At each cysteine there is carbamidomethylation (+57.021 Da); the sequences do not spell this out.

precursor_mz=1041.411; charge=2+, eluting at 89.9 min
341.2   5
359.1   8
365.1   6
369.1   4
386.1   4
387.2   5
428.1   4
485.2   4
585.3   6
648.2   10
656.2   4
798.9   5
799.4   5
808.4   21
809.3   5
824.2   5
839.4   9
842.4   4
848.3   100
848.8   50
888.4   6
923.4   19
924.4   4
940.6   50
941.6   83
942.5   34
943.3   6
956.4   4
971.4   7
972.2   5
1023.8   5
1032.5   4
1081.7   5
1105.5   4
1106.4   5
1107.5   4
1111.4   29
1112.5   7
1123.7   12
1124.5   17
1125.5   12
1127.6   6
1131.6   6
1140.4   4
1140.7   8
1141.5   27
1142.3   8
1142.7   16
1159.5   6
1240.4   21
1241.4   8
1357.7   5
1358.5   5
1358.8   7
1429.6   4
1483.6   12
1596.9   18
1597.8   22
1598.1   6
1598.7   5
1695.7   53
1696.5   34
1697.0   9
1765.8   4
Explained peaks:
359.1	a4
365.1	y3
369.1	b4-H2O
387.2	b4
648.2	y6
656.2	b7
808.4	y7
809.3	y7 iso1
824.2	b8-H2O
839.4	y15-H2O^2
842.4	b8
848.3	y15^2
923.4	y8
924.4	y8 iso1
971.4	b9
972.2	b9 iso1
1032.5	precursor-H2O^2
1111.4	y10
1112.5	y10 iso1
1131.6	a11
1141.5	b11-H2O
1142.3	b11-H2O iso1
1159.5	b11
1240.4	y11
1241.4	y11 iso1
1483.6	y13
1695.7	y15
1696.5	y15 iso1
Leading candidate: ESGIPDGWEGMDCGPESMK
Probability correct: 0.99
Theoretical neutral mass: 2080.8176 Da | Bonds covered: 9 of 18 | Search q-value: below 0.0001

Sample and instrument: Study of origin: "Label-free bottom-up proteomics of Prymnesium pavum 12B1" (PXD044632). The analysed material came from Prymnesium parvum. Experimental condition: strain: 12B1; material: lyophilized cell pellet; extract: tryptic peptides (urea/SDS lysate). The digest was prepared with trypsin. The peptide ions were fragmented by CID; the mass spectrometer was Orbitrap Fusion. Low-resolution MS/MS; allow 0.5 m/z on fragment masses.